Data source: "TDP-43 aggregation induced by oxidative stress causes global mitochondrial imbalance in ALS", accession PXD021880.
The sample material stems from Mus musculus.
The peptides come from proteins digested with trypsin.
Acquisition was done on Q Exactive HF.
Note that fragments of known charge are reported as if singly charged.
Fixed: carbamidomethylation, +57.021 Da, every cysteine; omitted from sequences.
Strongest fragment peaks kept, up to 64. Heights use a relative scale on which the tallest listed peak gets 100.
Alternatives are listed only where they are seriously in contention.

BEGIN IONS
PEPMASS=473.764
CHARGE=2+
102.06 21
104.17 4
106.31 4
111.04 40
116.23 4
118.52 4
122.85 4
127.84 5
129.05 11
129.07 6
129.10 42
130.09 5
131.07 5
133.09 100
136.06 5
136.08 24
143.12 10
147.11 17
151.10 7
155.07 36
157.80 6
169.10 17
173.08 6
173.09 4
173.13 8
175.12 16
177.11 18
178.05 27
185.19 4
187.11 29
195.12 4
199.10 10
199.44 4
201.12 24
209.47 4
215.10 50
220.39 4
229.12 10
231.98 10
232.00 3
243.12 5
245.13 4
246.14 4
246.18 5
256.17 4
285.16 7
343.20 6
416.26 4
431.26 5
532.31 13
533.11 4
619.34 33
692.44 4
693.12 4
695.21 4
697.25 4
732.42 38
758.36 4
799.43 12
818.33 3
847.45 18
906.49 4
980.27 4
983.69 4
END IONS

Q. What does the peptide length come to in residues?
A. 9 residues in total.

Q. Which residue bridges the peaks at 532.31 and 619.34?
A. The interval measures 87.03 and matches serine (S), residue mass 87.03.

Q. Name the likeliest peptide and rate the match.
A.
1) VDLSTANVK (confidence 0.99)

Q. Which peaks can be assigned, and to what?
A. 129.10 [y1-H2O], 130.09 [y1-NH3], 147.11 [y1], 187.11 [a2], 215.10 [b2], 246.18 [y2], 285.16 [ANV internal], 343.20 [y3-NH3], 431.26 [y4], 532.31 [y5], 619.34 [y6], 732.42 [y7], 847.45 [y8]

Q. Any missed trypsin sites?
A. No missed sites.

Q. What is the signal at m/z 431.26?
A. m/z 431.26, ion y4, the last 4 residues (ANVK), charge 1+.

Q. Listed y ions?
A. y1, y2, y4, y5, y6, y7 and y8.